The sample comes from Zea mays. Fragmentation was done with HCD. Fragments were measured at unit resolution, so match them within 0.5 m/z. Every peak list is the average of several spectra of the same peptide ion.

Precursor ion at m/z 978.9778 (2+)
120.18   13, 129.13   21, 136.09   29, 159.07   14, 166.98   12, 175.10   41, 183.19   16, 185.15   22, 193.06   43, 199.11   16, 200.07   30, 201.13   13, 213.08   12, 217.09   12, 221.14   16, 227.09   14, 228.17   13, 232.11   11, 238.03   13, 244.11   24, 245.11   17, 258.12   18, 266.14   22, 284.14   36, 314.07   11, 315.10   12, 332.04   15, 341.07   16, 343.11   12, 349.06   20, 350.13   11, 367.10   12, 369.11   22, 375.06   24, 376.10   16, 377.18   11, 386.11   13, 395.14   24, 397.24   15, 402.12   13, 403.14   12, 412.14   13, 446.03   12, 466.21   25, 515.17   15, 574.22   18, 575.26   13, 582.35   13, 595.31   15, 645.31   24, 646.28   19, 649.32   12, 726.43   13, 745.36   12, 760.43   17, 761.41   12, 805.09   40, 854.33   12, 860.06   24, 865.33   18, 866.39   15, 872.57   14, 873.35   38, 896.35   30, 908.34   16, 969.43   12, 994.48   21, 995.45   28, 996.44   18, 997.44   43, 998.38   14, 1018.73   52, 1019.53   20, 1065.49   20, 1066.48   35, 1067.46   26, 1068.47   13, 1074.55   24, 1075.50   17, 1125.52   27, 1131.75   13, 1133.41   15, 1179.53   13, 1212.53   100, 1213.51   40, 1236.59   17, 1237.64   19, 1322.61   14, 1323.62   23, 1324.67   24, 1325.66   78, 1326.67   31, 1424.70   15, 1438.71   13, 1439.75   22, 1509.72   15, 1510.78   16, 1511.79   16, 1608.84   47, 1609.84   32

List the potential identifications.
GYQPSVISQTGLMEAYGR - confident

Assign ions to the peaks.
- y11, 1212.53
- y12, 1325.66
- y15, 1608.84
- y9, 997.44
- a2, 193.06
- y1, 175.10
- y11 iso1, 1213.51
- y15 2+, 805.09
- y15 iso1, 1609.84
- y12 iso1, 1326.67
- y8, 896.35
- Imm-Y, 136.09
- y10, 1125.52
- y4, 466.21
- y3, 395.14
- b3, 349.06
- y14, 1511.79
- b2, 221.14
- b5-H2O, 515.17
- y5, 595.31
- b3-NH3, 332.04
- y13, 1424.70
- y9 iso1, 998.38
- y6, 726.43
- b7, 745.36
- y2, 232.11

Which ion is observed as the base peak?
The identity of the m/z 1212.53 peak is y11: the last 11 residues (SQTGLMEAYGR), charge 1+.